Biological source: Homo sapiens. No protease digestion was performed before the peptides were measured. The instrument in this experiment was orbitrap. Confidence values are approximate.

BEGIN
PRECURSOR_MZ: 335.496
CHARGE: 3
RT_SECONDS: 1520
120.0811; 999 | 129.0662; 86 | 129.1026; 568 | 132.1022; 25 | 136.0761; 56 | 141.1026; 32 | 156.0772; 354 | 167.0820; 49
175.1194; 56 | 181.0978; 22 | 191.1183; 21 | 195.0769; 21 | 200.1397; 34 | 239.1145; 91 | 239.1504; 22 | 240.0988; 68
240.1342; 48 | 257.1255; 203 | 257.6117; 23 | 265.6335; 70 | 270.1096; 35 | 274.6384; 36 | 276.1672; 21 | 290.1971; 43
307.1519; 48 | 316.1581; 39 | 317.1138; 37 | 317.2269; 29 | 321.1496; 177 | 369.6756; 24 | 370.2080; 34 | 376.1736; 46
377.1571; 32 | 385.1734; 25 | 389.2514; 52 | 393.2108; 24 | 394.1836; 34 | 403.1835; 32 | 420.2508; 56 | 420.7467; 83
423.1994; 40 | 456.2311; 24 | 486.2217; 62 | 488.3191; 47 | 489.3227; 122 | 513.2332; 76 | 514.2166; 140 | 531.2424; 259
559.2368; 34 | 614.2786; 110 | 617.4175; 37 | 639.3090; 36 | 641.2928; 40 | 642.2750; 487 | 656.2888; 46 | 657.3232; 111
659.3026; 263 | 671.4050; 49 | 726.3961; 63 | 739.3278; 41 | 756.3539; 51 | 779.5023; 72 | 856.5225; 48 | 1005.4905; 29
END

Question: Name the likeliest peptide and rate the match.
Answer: QQHHQPMV
ID confidence: very strong

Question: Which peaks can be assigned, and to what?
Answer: 257.1255 is b(2) | 394.1836 is b(3) | 531.2424 is b(4) | 659.3026 is b(5) | 756.3539 is b(6) | 456.2311 is y(4)-H2O | 239.1145 is b(2)-H2O | 240.0988 is b(2)-NH3 | 376.1736 is b(3)-H2O | 377.1571 is b(3)-NH3 | 513.2332 is b(4)-H2O | 514.2166 is b(4)-NH3 | 257.6117 is b(4)-NH3 2+ | 641.2928 is b(5)-H2O | 642.2750 is b(5)-NH3 | 321.1496 is b(5)-H2O 2+ | 739.3278 is b(6)-NH3 | 369.6756 is b(6)-H2O 2+ | 403.1835 is internal QHH

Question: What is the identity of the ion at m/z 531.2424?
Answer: m/z 531.2424 is b(4): the first 4 residues (QQHH), charge 1+.